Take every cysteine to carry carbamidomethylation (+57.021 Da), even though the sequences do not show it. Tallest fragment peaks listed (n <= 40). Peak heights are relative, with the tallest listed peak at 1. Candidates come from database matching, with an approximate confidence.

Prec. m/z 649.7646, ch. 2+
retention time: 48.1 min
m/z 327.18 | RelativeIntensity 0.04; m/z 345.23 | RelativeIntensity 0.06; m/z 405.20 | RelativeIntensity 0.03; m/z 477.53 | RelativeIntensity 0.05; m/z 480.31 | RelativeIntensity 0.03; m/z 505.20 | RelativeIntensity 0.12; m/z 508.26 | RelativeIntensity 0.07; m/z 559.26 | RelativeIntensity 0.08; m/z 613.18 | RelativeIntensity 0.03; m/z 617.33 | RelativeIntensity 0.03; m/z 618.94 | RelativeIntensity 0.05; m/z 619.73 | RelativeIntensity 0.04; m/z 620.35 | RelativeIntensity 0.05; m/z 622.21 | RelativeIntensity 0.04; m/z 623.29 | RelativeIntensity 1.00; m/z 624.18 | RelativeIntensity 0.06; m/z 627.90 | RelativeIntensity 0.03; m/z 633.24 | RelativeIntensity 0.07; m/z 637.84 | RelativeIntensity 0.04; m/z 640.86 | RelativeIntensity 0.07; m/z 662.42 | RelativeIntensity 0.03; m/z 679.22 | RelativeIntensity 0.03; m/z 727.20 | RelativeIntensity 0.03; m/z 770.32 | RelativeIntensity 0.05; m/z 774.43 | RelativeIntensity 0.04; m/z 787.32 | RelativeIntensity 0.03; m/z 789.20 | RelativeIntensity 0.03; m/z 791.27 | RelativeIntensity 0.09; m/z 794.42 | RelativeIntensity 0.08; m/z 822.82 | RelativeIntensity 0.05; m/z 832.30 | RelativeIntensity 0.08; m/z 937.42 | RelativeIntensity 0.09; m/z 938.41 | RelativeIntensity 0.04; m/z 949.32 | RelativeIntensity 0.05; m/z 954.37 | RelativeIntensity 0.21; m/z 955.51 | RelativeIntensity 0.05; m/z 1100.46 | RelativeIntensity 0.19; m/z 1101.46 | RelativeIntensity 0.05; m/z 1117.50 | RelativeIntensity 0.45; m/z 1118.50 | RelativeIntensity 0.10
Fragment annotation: 345.23 is y_2+ +YY, 508.26 is y_3+ +Y, 622.21 is y_4+ +N, 679.22 is y_5+ +G, 794.42 is y_6+ +D, 505.20 is b_4+, 620.35 is b_5+ +D, 791.27 is b_7+ +GN, 954.37 is b_8+ +Y, 1117.50 is b_9+ +Y, 327.18 is y_2-H2O+, 662.42 is y_5-NH3+, 774.43 is b_7-NH3+, 937.42 is b_8-NH3+, 1100.46 is b_9-NH3+, 640.86 is precursor-H2O++, 938.41 is b_8-NH3+ 13C, 955.51 is b_8+ 13C, 1101.46 is b_9-NH3+ 13C, 1118.50 is b_9+ 13C
Candidates, best first:
1. IDFEDGNYYY - almost certain
Precursor error: +0.6 ppm | Intensity explained: 51% | Neutral mass: 1297.515 Da | Specificity: one end was not made by the enzyme | Order not fixed by the main ion series: I1-E4

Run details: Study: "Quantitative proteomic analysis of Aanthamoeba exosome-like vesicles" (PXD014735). Biological source: Acanthamoeba castellanii. The sample: strain: ATCC 30010; material: extracellular vesicles from culture supernatant; medium: PYG medium (proteose peptone yeast extract glucose); extract: exosome-like vesicle protein, trypsin digest, desalted. Proteolysis was carried out with trypsin. Spectra were acquired by CID fragmentation; the instrument was LTQ Orbitrap. Fragment m/z values are accurate only to about 0.5.